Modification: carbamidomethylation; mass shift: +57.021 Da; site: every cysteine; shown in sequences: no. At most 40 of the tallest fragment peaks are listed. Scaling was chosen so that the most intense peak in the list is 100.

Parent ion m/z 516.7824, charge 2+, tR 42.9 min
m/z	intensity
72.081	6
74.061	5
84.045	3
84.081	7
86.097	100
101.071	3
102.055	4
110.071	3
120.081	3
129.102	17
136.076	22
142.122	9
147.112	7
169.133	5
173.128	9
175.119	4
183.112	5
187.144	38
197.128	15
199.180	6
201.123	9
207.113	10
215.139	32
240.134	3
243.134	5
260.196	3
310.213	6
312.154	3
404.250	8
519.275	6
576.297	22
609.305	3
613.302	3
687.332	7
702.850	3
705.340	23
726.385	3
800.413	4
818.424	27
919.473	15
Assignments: y1 +K at 147.112; y2 +L at 260.196; y4 +GS at 404.250; y5 +N(deam) at 519.275; y6 +G at 576.297; y7 +E at 705.340; y8 +L at 818.424; y9 +T at 919.473; b2 +IT at 215.139; y1-H2O at 129.102; y7-H2O at 687.332; y8-H2O at 800.413; b2-H2O at 197.128; b3-H2O at 310.213; a2 at 187.144; SL-CO internal at 173.128; SL-H2O internal at 183.112; SL internal at 201.123; LE internal at 243.134; imm. T at 74.061; imm. E-H2O at 84.045; imm. K-NH3 at 84.081; imm. L/I at 86.097; imm. E at 102.055
Possible peptides:
1. ITLEGN(deam)GSLK, probability 99%
Mods: deamidation on N6
Elemental formula: C44H77N11O17
Calculated monoisotopic mass: 1031.5499 Da
Precursor error: +0.3 ppm
Intensity explained: 81%
Bonds covered: 8 of 9
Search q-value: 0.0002
From protein: Apolipophorins (100120378, A0A7M7G5E8)
Position in protein: 1998-2007
Neutral mass: 1031.550 Da
Order not fixed by the main ion series: G7-S8

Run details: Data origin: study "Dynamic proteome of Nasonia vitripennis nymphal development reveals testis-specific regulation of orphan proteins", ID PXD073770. Organism(s): Nasonia vitripennis. The proteins had been digested by trypsin. MS instrument: Q Exactive HF.